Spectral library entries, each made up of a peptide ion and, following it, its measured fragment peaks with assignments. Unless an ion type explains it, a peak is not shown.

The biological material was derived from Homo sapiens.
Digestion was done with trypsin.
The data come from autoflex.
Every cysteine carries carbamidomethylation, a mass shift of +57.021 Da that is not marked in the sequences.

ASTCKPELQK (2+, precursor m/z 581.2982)
(258.142;10) (y2-NH3)
(388.252;13) (y3)
(402.138;18) (b4-H2O)
(468.243;18) (internal PELQ)
(493.257;20) (y8-H2O 2+)
(502.261;32) (y8 2+)
(545.775;40) (y9 2+)
(548.245;10) (b5)
(572.296;49) (precursor-H2O 2+)
(572.788;15) (precursor-NH3 2+)
(596.335;25) (y5-H2O)
(597.327;25) (y5-NH3)
(614.347;100) (y5)
(628.270;8) (b6-NH3)
(742.438;57) (y6)
(757.306;11) (b7-NH3)
(774.346;8) (b7)
(887.413;14) (b8)
(902.473;47) (y7)
(986.497;16) (y8-NH3)
(1003.517;35) (y8)
(1015.483;23) (b9)
Certainty: firm

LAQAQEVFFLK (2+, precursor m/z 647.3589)
(260.197;17) (y2)
(313.183;14) (b3)
(329.144;10) (internal AQE)
(408.226;9) (internal FFL)
(546.292;21) (y9-H2O 2+)
(554.328;67) (y4)
(555.299;14) (y9 2+)
(582.303;11) (y10-NH3 2+)
(590.819;25) (y10 2+)
(653.399;23) (y5)
(782.443;66) (y6)
(893.478;9) (y7-NH3)
(910.490;57) (y7)
(964.511;15) (y8-NH3)
(981.536;100) (y8)
(1092.582;24) (y9-NH3)
(1109.593;12) (y9)
(1180.642;11) (y10)
Certainty: firm